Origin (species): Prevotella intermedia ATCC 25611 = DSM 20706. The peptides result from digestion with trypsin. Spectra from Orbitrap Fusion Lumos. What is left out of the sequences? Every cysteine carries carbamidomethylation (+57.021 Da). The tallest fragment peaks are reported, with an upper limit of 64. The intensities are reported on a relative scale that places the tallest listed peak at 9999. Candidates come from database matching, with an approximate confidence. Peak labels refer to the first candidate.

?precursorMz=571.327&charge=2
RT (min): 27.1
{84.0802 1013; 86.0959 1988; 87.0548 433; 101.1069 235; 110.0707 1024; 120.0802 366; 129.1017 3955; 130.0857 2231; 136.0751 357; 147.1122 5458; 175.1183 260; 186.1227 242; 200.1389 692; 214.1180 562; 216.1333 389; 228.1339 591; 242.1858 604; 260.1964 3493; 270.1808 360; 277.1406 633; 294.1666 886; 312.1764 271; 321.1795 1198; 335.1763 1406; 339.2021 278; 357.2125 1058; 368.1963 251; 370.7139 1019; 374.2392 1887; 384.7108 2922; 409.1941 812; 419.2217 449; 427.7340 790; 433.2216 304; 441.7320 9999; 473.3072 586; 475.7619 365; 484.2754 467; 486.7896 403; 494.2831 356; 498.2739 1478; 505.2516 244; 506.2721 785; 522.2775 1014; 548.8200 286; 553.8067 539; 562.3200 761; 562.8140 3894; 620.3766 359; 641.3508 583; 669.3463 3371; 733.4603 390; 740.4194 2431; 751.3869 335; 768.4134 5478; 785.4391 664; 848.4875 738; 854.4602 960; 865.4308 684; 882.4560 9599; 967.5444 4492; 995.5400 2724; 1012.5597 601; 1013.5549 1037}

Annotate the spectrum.
147.11 y1; 260.20 y2; 374.24 y3; 473.31 y4; 620.38 y5; 733.46 y6; 848.49 y7; 294.17 b2; 409.19 b3; 522.28 b4; 669.35 b5; 335.18 b5 2+; 768.41 b6; 384.71 b6 2+; 882.46 b7; 441.73 b7 2+; 995.54 b8; 498.27 b8 2+; 129.10 y1-H2O; 130.09 y1-NH3; 242.19 y2-H2O; 357.21 y3-NH3; 494.28 y8-NH3 2+; 277.14 b2-NH3; 505.25 b4-NH3; 751.39 b6-NH3; 865.43 b7-NH3; 433.22 b7-NH3 2+; 641.35 a5; 740.42 a6; 854.46 a7; 967.54 a8; 562.32 precursor-H2O 2+; 562.81 precursor-NH3 2+; 186.12 int(VN-CO); 200.14 int(NL-CO); 214.12 int(VN); 228.13 int(NL); 84.08 K-NH3 immonium; 86.10 L/I immonium; 87.05 N immonium; 101.11 K immonium; 110.07 H immonium; 120.08 F immonium

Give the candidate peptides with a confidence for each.
HRDIFVNLK, confident

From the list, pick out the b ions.
b2, b3, b4, b5, b6, b7 and b8.